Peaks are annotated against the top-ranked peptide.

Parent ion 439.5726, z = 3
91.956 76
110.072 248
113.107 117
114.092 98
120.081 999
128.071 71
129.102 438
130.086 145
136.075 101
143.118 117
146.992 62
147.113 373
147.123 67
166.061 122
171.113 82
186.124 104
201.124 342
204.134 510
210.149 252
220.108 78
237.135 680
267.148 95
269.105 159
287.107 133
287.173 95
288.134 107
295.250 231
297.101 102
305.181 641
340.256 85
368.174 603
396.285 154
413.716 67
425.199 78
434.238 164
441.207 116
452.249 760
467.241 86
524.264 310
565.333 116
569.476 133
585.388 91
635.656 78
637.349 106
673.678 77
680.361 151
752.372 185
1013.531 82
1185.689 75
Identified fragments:
* 147.113 = y1 +K
* 204.134 = y2 +G
* 305.181 = y3 +T
* 452.249 = y4 +F
* 565.333 = y5 +L
* 680.361 = y6 +D
* 237.135 = b2 +VH
* 368.174 = b3 +M
* 467.241 = b4 +V
* 524.264 = b5 +G
* 637.349 = b6 +L
* 752.372 = b7 +D
* 129.102 = y1-H2O
* 130.086 = y1-NH3
* 186.124 = y2-H2O
* 287.173 = y3-H2O
* 434.238 = y4-H2O
* 143.118 = int GL-CO
* 171.113 = int GL
* 269.105 = int HM
* 110.072 = immonium H
* 120.081 = immonium F
Potential peptides:
#1 VHMVGLDLFTGK (high)
PTMs: none; Elemental formula: C60H97N15O16S; Theoretical neutral mass: 1315.6958 Da; Backbone bonds with an ion: 10 of 11; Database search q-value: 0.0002; Source protein: Eukaryotic translation initiation factor 5A (RRG08_025862, A0AAE0ZQI0); Protein's organism: Elysia crispata; Neutral mass: 1315.696 Da; Stretches of unproven order: V1-H2

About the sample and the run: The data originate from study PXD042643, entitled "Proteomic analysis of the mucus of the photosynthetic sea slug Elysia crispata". Organism of origin: Elysia crispata. Sample details: material: mucus; time: adult. Digestion of the proteins employed trypsin. These are HCD spectra acquired on Q Exactive.